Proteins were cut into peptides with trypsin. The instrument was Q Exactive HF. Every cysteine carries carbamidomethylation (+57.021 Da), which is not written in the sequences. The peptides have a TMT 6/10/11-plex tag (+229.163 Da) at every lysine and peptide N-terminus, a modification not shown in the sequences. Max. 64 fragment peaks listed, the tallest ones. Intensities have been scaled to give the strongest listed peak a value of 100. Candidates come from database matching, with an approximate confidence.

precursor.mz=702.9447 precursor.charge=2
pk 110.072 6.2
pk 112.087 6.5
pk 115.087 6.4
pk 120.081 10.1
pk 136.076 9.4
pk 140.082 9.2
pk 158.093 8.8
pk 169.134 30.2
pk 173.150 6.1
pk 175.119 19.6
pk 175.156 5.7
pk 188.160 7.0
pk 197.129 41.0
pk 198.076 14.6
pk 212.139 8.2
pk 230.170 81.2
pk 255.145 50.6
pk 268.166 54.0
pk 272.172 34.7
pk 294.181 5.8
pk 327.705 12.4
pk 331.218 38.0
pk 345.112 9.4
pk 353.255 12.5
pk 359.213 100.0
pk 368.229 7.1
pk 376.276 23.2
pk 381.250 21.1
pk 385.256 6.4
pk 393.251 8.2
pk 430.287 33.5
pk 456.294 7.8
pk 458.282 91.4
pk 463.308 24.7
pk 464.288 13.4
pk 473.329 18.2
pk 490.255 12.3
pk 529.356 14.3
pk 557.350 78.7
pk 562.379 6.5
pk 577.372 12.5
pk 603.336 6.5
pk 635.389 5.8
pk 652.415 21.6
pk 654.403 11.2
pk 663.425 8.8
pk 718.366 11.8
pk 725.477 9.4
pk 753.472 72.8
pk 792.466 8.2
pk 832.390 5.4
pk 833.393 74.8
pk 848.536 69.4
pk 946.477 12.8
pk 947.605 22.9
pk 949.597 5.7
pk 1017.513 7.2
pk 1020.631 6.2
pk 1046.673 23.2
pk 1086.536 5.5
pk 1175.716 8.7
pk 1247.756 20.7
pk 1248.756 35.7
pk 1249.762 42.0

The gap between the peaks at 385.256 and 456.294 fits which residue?
The observed gap, 71.038, agrees with the residue mass of alanine (A), 71.037.

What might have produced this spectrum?
EVVPVPVALPR
Posterior probability: 0.99

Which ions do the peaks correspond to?
112.087  R-NH3 immonium
158.093  y1-NH3+
169.134  VP-CO internal
175.119  y1+
197.129  VP internal
230.170  cleaved tag
255.145  y2-NH3+
268.166  PVA internal
272.172  y2+
294.181  PVP internal
331.218  a1+
359.213  b1+
368.229  y3-NH3+
381.250  PVAL internal
385.256  y3+
393.251  VPVP internal
430.287  a2+
456.294  y4+
458.282  b2+
464.288  PVPVA internal
529.356  a3+
557.350  b3+
577.372  PVPVAL internal
635.389  y6-NH3+
652.415  y6+
654.403  b4+
725.477  a5+
753.472  b5+
848.536  y8+
947.605  y9+
949.597  b7+
1020.631  b8+
1046.673  y10+